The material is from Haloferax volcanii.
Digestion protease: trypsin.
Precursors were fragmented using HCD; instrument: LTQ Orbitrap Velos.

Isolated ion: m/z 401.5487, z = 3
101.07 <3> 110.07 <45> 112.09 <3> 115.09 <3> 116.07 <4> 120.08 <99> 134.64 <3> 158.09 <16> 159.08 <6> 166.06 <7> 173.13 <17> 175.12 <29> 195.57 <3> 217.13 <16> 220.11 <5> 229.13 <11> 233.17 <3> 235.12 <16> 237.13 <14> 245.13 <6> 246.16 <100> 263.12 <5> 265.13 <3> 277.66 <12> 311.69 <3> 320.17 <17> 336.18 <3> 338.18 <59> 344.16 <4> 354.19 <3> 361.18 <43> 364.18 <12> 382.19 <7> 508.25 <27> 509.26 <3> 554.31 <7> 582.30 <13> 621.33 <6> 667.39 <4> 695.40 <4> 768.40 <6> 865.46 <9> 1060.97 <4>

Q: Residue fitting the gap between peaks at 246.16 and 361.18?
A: A difference of 115.02 is observed; it matches aspartate (D), residue mass 115.03.

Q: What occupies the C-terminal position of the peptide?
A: That is arginine (R).

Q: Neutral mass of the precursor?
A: The neutral mass is 1201.624 Da, from (m/z − 1.00728) × 3.

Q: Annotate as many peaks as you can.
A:
y1: 175.12
y2: 246.16
y3: 361.18
y4: 508.25
y5: 621.33
y6: 768.40
y7: 865.46
b3: 338.18
b5: 582.30
y1-NH3: 158.09
y2-NH3: 229.13
y3-NH3: 344.16
b3-H2O: 320.17
a2: 173.13
a5: 554.31
int PF-CO: 217.13
int HP: 235.12
int VH: 237.13
int PF: 245.13
int HPF: 382.19
imm H: 110.07
imm R-NH3: 112.09
imm F: 120.08

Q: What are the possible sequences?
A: TVHPFLFDAR (0.99)

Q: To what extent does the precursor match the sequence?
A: Referenced to the computed m/z of 401.5487, the error is -0.1 ppm.

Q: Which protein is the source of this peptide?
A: NUDIX domain-containing protein (JK351_12485, A0A8T5C3S2), residues 83 to 92.

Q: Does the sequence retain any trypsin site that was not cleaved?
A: It has none.

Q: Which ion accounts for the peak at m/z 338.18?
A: The m/z 338.18 peak is b3, meaning the first 3 residues (TVH), charge 1+.